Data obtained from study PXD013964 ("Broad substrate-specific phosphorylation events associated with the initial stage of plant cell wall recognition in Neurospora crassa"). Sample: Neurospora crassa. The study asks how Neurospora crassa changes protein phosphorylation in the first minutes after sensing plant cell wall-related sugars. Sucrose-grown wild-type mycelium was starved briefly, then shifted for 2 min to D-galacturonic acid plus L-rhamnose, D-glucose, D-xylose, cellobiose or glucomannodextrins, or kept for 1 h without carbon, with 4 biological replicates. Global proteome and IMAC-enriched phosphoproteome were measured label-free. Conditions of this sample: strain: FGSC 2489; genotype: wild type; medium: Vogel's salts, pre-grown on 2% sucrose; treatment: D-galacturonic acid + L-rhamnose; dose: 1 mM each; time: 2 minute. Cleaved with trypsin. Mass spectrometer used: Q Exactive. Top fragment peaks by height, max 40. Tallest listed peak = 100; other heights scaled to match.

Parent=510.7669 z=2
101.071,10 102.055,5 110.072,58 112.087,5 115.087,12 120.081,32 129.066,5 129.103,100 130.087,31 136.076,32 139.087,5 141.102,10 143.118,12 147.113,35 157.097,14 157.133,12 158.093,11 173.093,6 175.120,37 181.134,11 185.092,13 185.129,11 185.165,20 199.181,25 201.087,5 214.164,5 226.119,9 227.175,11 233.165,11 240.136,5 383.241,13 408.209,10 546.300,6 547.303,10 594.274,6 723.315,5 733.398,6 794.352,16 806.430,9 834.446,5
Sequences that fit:
1. LLAEADSSSK (0.99)
Chemical formula: C42H73N11O18; Calculated mass: 1019.5135 Da; Intensity explained: 38%; Backbone bonds with an ion: 5 of 9; From protein: Dipeptidyl-peptidase V (NCU03290, V5IQR9); Position in protein: 420-429; Precursor neutral mass: 1019.519 Da; Order not fixed by the main ion series: A5-D6
Peak annotations: 147.113 y1; 408.209 y4; 594.274 y6; 723.315 y7; 794.352 y8; 227.175 b2; 129.103 y1-H2O; 130.087 y1-NH3; 199.181 a2; 102.055 imm(E)